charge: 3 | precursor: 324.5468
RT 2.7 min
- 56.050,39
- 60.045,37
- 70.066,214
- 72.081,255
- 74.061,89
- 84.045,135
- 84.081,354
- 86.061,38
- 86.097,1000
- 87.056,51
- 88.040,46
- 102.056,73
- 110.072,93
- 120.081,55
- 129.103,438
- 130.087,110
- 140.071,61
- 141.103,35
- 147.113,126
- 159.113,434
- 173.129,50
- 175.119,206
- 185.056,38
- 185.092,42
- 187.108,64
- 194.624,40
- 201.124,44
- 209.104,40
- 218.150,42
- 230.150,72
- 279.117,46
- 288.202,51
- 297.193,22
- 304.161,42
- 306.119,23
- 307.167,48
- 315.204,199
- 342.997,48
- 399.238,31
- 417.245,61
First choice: LSVTKKPAK
Probability: 0.85
PTMs: none
Elemental formula: C44H82N12O12
Calculated mass: 970.6175 Da
Precursor error: +1.1 ppm
Share of listed intensity explained: 73%
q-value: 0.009
Precursor neutral mass: 970.619 Da
Peak identities:
- 56.050,39 ?
- 60.045,37 immonium S
- 70.066,214 immonium P
- 72.081,255 immonium V
- 74.061,89 y1++
- 84.045,135 ?
- 84.081,354 immonium K-NH3
- 86.061,38 ?
- 86.097,1000 immonium L/I
- 87.056,51 ?
- 88.040,46 ?
- 102.056,73 ?
- 110.072,93 ?
- 120.081,55 ?
- 129.103,438 y1-H2O+
- 130.087,110 y1-NH3+
- 140.071,61 ?
- 141.103,35 ?
- 147.113,126 y1+
- 159.113,434 internal SV-CO
- 173.129,50 a2+
- 175.119,206 ?
- 185.056,38 ?
- 185.092,42 ?
- 187.108,64 internal SV
- 194.624,40 ?
- 201.124,44 b2+
- 209.104,40 ?
- 218.150,42 y2+
- 230.150,72 internal TK
- 279.117,46 ?
- 288.202,51 ?
- 297.193,22 y3-H2O+
- 304.161,42 ?
- 306.119,23 ?
- 307.167,48 ?
- 315.204,199 y3+
- 342.997,48 ?
- 399.238,31 ?
- 417.245,61 ?

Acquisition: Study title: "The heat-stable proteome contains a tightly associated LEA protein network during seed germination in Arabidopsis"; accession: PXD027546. Source species: Arabidopsis thaliana. The proteins had been digested by trypsin. MS2 spectra: HCD, acquired on Q Exactive HF.